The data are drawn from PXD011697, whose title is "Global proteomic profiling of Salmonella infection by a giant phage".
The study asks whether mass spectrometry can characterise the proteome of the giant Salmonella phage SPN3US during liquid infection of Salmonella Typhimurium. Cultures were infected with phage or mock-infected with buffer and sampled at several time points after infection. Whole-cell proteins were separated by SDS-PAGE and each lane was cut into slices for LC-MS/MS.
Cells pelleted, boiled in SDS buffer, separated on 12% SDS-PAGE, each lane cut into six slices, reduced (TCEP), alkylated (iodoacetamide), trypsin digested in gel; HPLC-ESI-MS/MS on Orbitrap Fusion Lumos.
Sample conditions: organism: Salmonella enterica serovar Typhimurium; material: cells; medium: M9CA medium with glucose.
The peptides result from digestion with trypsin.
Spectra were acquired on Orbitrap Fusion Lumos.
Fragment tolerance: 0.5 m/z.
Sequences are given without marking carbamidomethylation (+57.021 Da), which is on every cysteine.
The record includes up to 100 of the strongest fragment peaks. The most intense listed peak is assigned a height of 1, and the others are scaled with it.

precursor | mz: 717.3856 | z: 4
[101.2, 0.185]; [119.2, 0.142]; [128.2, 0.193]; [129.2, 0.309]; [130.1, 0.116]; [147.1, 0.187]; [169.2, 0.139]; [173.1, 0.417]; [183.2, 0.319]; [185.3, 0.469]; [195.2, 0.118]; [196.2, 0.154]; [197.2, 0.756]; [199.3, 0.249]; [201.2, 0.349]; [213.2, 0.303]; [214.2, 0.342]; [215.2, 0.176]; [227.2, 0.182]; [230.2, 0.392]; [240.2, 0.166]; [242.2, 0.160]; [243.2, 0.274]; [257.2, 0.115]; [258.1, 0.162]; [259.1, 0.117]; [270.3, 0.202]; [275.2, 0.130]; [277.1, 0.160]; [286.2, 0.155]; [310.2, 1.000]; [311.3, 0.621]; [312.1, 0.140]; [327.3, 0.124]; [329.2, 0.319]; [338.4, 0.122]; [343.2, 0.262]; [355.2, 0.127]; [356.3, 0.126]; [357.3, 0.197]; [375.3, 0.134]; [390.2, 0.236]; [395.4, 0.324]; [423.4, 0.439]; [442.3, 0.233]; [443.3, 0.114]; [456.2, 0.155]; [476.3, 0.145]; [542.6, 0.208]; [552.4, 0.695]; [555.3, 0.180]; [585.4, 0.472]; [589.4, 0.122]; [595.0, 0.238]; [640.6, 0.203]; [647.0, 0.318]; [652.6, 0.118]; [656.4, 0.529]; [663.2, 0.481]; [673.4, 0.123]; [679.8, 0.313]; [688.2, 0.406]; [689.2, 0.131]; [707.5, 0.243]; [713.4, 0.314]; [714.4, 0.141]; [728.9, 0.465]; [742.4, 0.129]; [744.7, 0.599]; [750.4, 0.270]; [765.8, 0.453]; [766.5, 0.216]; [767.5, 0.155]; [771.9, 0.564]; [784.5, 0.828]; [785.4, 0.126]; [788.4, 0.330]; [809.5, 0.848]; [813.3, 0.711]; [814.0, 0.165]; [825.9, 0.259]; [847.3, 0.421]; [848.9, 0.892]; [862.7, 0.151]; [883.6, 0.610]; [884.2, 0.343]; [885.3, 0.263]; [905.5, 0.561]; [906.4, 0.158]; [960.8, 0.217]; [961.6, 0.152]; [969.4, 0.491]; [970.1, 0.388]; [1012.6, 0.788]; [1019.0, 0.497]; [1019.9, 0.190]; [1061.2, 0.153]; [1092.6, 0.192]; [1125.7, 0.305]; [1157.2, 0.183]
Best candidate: VTQLLEM[+15.9949]VQLAHLADRFPAQLSGGQK
Probability correct: 0.99
Molecular formula: C126H208N36O38S
Calculated monoisotopic mass: 2865.5171 Da
Matched intensity: 24%
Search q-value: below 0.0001
Observed mass: 2865.513 Da
Fragment assignments:
y1 147.1
y2 275.2
y4++ 195.2
y5 476.3
y6 589.4
y8 788.4
y11++ 595.0
y12++ 652.6
y13++ 688.2
y14++ 744.7
y15++ 813.3
y15+++ 542.6
y16++ 848.9
y18++ 969.4
y19++ 1019.0
b2 201.2
b3 329.2
b4 442.3
b5 555.3
y1-H2O 129.2
y2-H2O 257.2
y2-NH3 258.1
a2 173.1